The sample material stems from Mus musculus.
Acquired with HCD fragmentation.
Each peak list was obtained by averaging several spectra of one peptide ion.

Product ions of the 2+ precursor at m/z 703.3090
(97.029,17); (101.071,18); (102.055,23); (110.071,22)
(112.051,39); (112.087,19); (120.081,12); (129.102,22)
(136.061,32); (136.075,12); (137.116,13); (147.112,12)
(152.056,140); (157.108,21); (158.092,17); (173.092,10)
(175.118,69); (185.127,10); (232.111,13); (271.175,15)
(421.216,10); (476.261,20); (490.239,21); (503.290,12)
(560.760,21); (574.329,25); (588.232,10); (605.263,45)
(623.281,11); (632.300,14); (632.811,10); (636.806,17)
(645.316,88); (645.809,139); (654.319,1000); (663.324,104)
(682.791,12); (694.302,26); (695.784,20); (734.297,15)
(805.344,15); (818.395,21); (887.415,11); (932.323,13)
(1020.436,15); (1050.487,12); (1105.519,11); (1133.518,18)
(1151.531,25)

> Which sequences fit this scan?
RTYS[Phospho]DEASQLR - very strong, 98%

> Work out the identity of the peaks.
654.319 precursor-H3PO4++ | 175.118 y1+ | 605.263 b5-H3PO4+ | 694.302 precursor-H2O++ | 574.329 y5+ | 1151.531 y10-H3PO4+ | 102.055 imm E | 490.239 b4-H3PO4+ | 818.395 y7+ | 157.108 y1-H2O+ | 112.087 imm R-NH3 | 1133.518 b10-H3PO4+ | 101.071 imm Q | 158.092 y1-NH3+ | 271.175 y2-NH3+ | 1020.436 b9-H3PO4+ | 805.344 b7-H3PO4+ | 1050.487 y9-H3PO4+ | 503.290 y4+ | 136.075 imm Y | 887.415 y8-H3PO4+ | 421.216 b3+